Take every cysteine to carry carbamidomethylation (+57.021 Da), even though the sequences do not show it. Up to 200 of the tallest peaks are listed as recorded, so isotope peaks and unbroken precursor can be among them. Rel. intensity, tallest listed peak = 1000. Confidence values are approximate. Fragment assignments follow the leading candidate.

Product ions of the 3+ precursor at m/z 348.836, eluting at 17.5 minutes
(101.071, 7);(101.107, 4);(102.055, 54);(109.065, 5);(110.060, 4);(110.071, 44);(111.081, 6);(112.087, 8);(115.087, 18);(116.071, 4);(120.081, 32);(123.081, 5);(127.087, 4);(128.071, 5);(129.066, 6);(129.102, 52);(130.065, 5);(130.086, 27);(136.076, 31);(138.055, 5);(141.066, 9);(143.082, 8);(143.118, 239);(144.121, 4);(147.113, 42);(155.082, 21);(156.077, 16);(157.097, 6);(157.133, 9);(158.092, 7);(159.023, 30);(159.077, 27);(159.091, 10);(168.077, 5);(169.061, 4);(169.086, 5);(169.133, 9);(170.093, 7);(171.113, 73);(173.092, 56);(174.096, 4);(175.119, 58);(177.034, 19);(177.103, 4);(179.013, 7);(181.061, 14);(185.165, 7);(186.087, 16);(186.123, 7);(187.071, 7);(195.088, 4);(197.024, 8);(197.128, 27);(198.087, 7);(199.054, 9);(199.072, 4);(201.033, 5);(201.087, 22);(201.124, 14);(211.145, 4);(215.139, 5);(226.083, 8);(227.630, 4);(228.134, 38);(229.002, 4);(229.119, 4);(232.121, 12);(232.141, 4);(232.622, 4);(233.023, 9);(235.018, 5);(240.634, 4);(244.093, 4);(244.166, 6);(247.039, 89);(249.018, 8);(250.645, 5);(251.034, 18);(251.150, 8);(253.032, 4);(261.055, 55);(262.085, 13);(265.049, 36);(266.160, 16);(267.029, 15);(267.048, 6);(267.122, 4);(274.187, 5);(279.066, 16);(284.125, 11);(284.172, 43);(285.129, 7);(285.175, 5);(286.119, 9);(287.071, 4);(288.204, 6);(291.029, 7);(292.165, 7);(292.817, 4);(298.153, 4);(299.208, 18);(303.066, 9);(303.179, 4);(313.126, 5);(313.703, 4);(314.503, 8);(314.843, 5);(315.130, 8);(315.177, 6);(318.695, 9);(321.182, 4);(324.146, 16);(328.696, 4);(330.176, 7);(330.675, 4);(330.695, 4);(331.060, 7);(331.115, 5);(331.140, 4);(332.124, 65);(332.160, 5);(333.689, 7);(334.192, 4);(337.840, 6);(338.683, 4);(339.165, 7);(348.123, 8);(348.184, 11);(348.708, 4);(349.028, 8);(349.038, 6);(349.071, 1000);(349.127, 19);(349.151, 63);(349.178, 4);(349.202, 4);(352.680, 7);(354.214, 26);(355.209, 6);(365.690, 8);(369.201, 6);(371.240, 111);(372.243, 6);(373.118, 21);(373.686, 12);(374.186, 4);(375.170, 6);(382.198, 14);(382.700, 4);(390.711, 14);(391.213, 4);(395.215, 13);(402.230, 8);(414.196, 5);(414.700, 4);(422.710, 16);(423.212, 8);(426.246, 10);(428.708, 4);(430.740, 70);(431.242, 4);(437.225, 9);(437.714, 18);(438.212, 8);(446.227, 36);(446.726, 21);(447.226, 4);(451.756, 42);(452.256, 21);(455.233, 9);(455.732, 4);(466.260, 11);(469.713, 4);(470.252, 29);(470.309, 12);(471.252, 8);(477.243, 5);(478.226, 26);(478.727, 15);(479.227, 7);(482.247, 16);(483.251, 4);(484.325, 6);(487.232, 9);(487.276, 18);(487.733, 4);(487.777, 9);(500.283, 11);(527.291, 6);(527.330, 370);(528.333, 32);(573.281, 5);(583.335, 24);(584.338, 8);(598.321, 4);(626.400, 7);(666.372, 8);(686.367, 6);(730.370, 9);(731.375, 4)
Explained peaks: Imm-K at 101.107 | Imm-E at 102.055 | Imm-H at 110.071 | y1-H2O at 129.102 | y1-NH3 at 130.086 | y1 at 147.113 | Imm-W at 159.091 | a2 at 173.092 | a2 isotope at 174.096 | b2 at 201.087 | y2-H2O at 266.160 | y2 at 284.172 | y2 isotope at 285.175 | b3 at 315.130 | y5-CH4SO^2+ at 333.689 | y5-CH4SO^2+ isotope at 334.192 | y5^2+ at 365.690 | y6-CH4SO^2+ at 390.711 | y6-CH4SO^2+ isotope at 391.213 | y6-NH3^2+ at 414.196 | y6-NH3^2+ isotope at 414.700 | y6^2+ at 422.710 | y6^2+ isotope at 423.212 | y7-CH4SO^2+ at 455.233 | y7-CH4SO^2+ isotope at 455.732 | y3 at 470.252 | y3 isotope at 471.252 | y7-H2O^2+ at 478.226 | y7-H2O^2+ isotope at 478.727 | y7-H2O^2+ 2nd isotope at 479.227 | y7^2+ at 487.232 | y7^2+ isotope at 487.733 | y4 at 583.335 | y4 isotope at 584.338 | y5-CH4SO at 666.372 | y5 at 730.370 | y5 isotope at 731.375
Top hit: AENM(ox)LWHK, 90%
Share of listed intensity explained: 15%; Backbone bonds with an ion: 7 of 7; Observed mass: 1043.486 Da

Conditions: Digest: trypsin. Instrument and fragmentation method: Orbitrap Exploris 480, HCD.